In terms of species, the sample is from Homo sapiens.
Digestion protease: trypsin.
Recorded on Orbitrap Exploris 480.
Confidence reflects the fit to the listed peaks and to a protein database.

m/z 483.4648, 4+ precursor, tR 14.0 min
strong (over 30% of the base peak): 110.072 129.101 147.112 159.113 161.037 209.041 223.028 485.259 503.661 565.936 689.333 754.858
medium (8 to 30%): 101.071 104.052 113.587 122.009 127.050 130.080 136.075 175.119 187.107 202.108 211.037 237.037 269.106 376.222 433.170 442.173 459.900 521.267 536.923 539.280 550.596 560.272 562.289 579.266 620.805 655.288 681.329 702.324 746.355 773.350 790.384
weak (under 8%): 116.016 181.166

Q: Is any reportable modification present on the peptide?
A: Yes. What should be reported: methylthio (MMTS) blocking on C2.

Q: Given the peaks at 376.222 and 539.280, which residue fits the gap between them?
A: The gap equals 163.058 and corresponds to tyrosine (Y), which has a residue mass of 163.063.

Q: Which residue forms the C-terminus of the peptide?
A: Lysine (K)

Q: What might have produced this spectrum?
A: SC(+45.99)SVMHEALHNHYTQK
Conf.: 99%

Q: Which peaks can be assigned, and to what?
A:
147.11	y1 +K
376.22	y3 +TQ
539.28	y4 +Y
790.38	y6 +NH
620.81	y10²⁺
689.33	y11²⁺ +H
459.90	y11³⁺
754.86	y12²⁺ +M
237.04	b2 +SC(+45.99)
129.10	y1-H2O
521.27	y4-H2O
773.35	y6-NH3
746.36	y12-NH3²⁺
209.04	a2
159.11	internal SV-CO
187.11	internal SV
269.11	internal MH
101.07	Imm-Q
104.05	Imm-M
110.07	Imm-H
136.08	Imm-Y

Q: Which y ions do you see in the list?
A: y1, y3, y4, y6, y10, y11 and y12.

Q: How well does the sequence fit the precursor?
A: The expected m/z is 483.4644, making the error +0.9 ppm.

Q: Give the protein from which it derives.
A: Immunoglobulin gamma-1 heavy chain (P0DOX5), residues 426 to 441 (other genes whose proteins hold it: 3).